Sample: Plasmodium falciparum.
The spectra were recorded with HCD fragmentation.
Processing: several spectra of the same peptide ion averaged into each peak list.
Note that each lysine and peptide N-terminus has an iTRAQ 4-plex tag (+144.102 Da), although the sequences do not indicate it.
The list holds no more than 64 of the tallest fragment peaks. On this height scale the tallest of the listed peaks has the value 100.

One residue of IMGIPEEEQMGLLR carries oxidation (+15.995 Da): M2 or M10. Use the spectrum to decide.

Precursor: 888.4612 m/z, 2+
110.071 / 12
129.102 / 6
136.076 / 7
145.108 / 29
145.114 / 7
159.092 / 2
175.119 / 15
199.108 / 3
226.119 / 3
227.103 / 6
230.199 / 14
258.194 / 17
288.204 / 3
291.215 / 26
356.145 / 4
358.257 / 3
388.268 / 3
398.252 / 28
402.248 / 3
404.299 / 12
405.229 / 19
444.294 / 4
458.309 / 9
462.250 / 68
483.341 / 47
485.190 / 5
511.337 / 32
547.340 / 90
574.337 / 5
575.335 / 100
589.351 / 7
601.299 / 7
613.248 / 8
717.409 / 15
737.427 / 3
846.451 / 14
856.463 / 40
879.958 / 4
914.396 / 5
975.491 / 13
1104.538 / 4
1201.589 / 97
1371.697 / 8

IM(ox)GIPEEEQMGLLR, with M2 as the site. The site that agrees with b3 at 462.250, b4 at 575.335 and y10 at 1201.589 is M2 and not M10.

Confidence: 99%
Labelled peaks:
  145.108 intact tag
  175.119 y1
  199.108 int PE-28
  227.103 int PE
  230.199 a1
  258.194 b1
  288.204 y2
  356.145 int PEE
  398.252 b3-64
  405.229 b2
  458.309 y4
  462.250 b3
  485.190 int PEEE
  511.337 b4-64
  547.340 a4
  575.335 b4
  589.351 y5
  601.299 y10^2
  613.248 int PEEEQ
  717.409 y6
  737.427 b6-64
  846.451 y7
  856.463 parent-64^2
  975.491 y8
  1104.538 y9
  1201.589 y10
  1371.697 y12